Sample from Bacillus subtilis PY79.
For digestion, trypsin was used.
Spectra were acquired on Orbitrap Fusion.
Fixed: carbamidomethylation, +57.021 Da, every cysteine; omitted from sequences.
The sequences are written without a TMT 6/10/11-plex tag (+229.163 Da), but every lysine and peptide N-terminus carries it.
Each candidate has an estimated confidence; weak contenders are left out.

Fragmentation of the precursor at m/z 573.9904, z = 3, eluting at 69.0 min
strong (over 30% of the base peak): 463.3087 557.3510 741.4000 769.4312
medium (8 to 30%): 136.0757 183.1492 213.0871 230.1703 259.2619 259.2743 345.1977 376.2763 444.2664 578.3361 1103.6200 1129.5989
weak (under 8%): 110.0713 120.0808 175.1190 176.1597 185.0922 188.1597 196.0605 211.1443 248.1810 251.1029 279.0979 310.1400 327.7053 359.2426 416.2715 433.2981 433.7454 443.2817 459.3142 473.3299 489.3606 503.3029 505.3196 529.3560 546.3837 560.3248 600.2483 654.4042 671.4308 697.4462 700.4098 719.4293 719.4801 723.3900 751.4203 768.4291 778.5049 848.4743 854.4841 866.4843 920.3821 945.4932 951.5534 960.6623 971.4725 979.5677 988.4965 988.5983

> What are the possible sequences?
1. DVLPDPIYN(deam)SK: secure

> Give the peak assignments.
136.0757 = imm. Y, 183.1492 = int LP-CO, 185.0922 = int PD-CO, 211.1443 = int LP, 213.0871 = int PD, 230.1703 = intact tag, 251.1029 = int YN(deam)-CO, 279.0979 = int YN(deam), 310.1400 = int PDP, 345.1977 = b1, 376.2763 = y1, 416.2715 = a2, 444.2664 = b2, 463.3087 = y2, 529.3560 = a3, 557.3510 = b3, 560.3248 = y3-H2O, 578.3361 = y3, 654.4042 = b4, 723.3900 = y4-H2O, 741.4000 = y4, 751.4203 = b5-H2O, 769.4312 = b5, 848.4743 = b6-H2O, 854.4841 = y5, 866.4843 = b6, 979.5677 = b7